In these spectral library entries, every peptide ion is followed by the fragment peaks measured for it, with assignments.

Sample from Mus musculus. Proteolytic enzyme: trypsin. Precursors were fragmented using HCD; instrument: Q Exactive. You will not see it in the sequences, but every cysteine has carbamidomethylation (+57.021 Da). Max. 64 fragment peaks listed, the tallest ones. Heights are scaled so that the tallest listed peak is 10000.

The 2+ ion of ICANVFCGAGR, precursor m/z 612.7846
m/z 130.086 | intensity 460; m/z 131.118 | intensity 4219; m/z 133.043 | intensity 1250 | label imm C(cam);
m/z 136.075 | intensity 1183; m/z 147.112 | intensity 582; m/z 157.133 | intensity 640;
m/z 169.097 | intensity 278; m/z 175.118 | intensity 719 | label y(1); m/z 183.112 | intensity 1609;
m/z 186.087 | intensity 551 | label internal AN; m/z 186.124 | intensity 356; m/z 196.143 | intensity 305;
m/z 197.129 | intensity 845; m/z 204.080 | intensity 1294 | label internal CA-CO; m/z 214.154 | intensity 719;
m/z 215.139 | intensity 1074; m/z 224.139 | intensity 325; m/z 232.075 | intensity 1110 | label internal CA;
m/z 232.139 | intensity 608 | label y(2); m/z 235.142 | intensity 295; m/z 242.150 | intensity 426;
m/z 243.133 | intensity 353; m/z 246.126 | intensity 1641 | label a(2); m/z 246.181 | intensity 280;
m/z 254.150 | intensity 1632; m/z 257.095 | intensity 1697; m/z 265.118 | intensity 331;
m/z 274.121 | intensity 4146 | label b(2); m/z 283.104 | intensity 330; m/z 285.154 | intensity 374 | label internal ANV;
m/z 303.178 | intensity 333 | label y(3); m/z 345.159 | intensity 757 | label b(3); m/z 346.118 | intensity 2031 | label internal CAN;
m/z 360.198 | intensity 1626 | label y(4); m/z 414.182 | intensity 420; m/z 417.192 | intensity 438;
m/z 445.185 | intensity 1173 | label internal CANV; m/z 459.201 | intensity 495 | label b(4); m/z 503.203 | intensity 472 | label y(5)-NH3;
m/z 513.252 | intensity 303; m/z 520.229 | intensity 2686 | label y(5); m/z 530.275 | intensity 297 | label a(5);
m/z 558.271 | intensity 358 | label b(5); m/z 593.330 | intensity 1183; m/z 650.274 | intensity 475 | label y(6)-NH3;
m/z 667.297 | intensity 8525 | label y(6); m/z 677.281 | intensity 325; m/z 766.366 | intensity 2419 | label y(7);
m/z 817.476 | intensity 347; m/z 863.385 | intensity 481 | label y(8)-NH3; m/z 869.393 | intensity 826;
m/z 880.409 | intensity 4722 | label y(8); m/z 882.387 | intensity 394; m/z 933.475 | intensity 573;
m/z 934.426 | intensity 556 | label y(9)-NH3; m/z 938.450 | intensity 284; m/z 951.446 | intensity 10000 | label y(9);
m/z 951.642 | intensity 367; m/z 962.420 | intensity 486; m/z 981.468 | intensity 390;
m/z 1094.454 | intensity 301 | label y(10)-NH3; m/z 1107.695 | intensity 297; m/z 1111.472 | intensity 2639 | label y(10);
m/z 1122.465 | intensity 320
Estimated confidence: 99%

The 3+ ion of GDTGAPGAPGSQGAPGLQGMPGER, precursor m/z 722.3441
m/z 155.082 | intensity 3208 | label internal PG; m/z 159.077 | intensity 845 | label internal TG; m/z 172.109 | intensity 872;
m/z 175.120 | intensity 1169 | label y(1); m/z 186.088 | intensity 449 | label internal QG; m/z 199.072 | intensity 388;
m/z 226.120 | intensity 1324 | label internal GAP; m/z 229.622 | intensity 418 | label y(4)^2; m/z 230.113 | intensity 587 | label internal TGA;
m/z 240.171 | intensity 460; m/z 242.114 | intensity 614 | label internal PGS; m/z 244.094 | intensity 622;
m/z 256.094 | intensity 628 | label b(3)-H2O; m/z 268.166 | intensity 1204 | label internal PGL; m/z 274.104 | intensity 676 | label b(3);
m/z 283.140 | intensity 570 | label internal GAPG; m/z 301.116 | intensity 389; m/z 313.115 | intensity 967 | label b(4)-H2O;
m/z 331.126 | intensity 417 | label b(4); m/z 339.132 | intensity 380; m/z 352.163 | intensity 867;
m/z 356.157 | intensity 974; m/z 357.141 | intensity 512; m/z 361.185 | intensity 386 | label y(3);
m/z 370.173 | intensity 1196 | label internal PGSQ; m/z 374.168 | intensity 411 | label a(5); m/z 384.152 | intensity 1615 | label b(5)-H2O;
m/z 396.226 | intensity 1333 | label internal PGLQ; m/z 398.166 | intensity 959; m/z 402.163 | intensity 3650 | label b(5);
m/z 427.196 | intensity 478 | label internal PGSQG; m/z 441.209 | intensity 1251 | label y(4)-NH3; m/z 444.222 | intensity 411 | label y(8)^2;
m/z 458.237 | intensity 5889 | label y(4); m/z 463.197 | intensity 423; m/z 470.236 | intensity 548;
m/z 480.222 | intensity 863; m/z 481.213 | intensity 393; m/z 498.232 | intensity 1630 | label internal PGSQGA;
m/z 521.263 | intensity 3179 | label y(10)^2; m/z 584.289 | intensity 409 | label internal PGLQGM; m/z 589.278 | intensity 869 | label y(5);
m/z 595.285 | intensity 782; m/z 599.280 | intensity 772 | label a(8); m/z 609.266 | intensity 939 | label b(8)-H2O;
m/z 627.276 | intensity 1587 | label b(8); m/z 646.300 | intensity 5986 | label y(6); m/z 652.305 | intensity 1176;
m/z 695.353 | intensity 490; m/z 705.335 | intensity 508; m/z 724.338 | intensity 504;
m/z 757.337 | intensity 663 | label y(7)-NH3; m/z 769.877 | intensity 1064 | label y(16)^2; m/z 774.360 | intensity 3218 | label y(7);
m/z 882.431 | intensity 671 | label y(19)^2; m/z 887.440 | intensity 714 | label y(8); m/z 944.465 | intensity 1949 | label y(9);
m/z 1024.498 | intensity 415 | label y(10)-NH3; m/z 1041.519 | intensity 10000 | label y(10); m/z 1053.471 | intensity 469 | label b(13);
m/z 1106.484 | intensity 560 | label b(14)-H2O; m/z 1112.560 | intensity 425 | label y(11); m/z 1124.503 | intensity 843 | label b(14);
m/z 1169.580 | intensity 1213 | label y(12)
Estimated confidence: 99%

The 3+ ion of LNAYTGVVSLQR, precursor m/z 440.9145
m/z 130.086 | intensity 561; m/z 132.195 | intensity 346; m/z 136.075 | intensity 784 | label imm Y;
m/z 146.979 | intensity 412; m/z 158.093 | intensity 599 | label y(1)-NH3; m/z 173.129 | intensity 1499 | label internal SL-CO;
m/z 175.119 | intensity 1965 | label y(1); m/z 177.845 | intensity 442; m/z 185.165 | intensity 600;
m/z 195.467 | intensity 406; m/z 201.123 | intensity 374 | label internal SL; m/z 207.112 | intensity 692;
m/z 219.489 | intensity 489; m/z 228.136 | intensity 892 | label b(2); m/z 268.107 | intensity 1421;
m/z 273.139 | intensity 484; m/z 283.092 | intensity 498; m/z 286.151 | intensity 514 | label y(2)-NH3;
m/z 296.100 | intensity 1985; m/z 303.178 | intensity 1781 | label y(2); m/z 306.158 | intensity 842;
m/z 310.122 | intensity 550; m/z 330.817 | intensity 649; m/z 361.908 | intensity 436;
m/z 362.917 | intensity 583; m/z 363.112 | intensity 515; m/z 416.258 | intensity 2019 | label y(3);
m/z 422.792 | intensity 858; m/z 422.843 | intensity 506; m/z 503.294 | intensity 10000 | label y(4);
m/z 557.275 | intensity 608; m/z 563.283 | intensity 486 | label b(5); m/z 602.291 | intensity 461 | label b(6)-H2O;
m/z 602.366 | intensity 4873 | label y(5); m/z 620.308 | intensity 797 | label b(6); m/z 690.772 | intensity 485;
m/z 711.631 | intensity 693; m/z 713.260 | intensity 595; m/z 719.370 | intensity 469 | label b(7);
m/z 758.459 | intensity 502 | label y(7)
Estimated confidence: 99%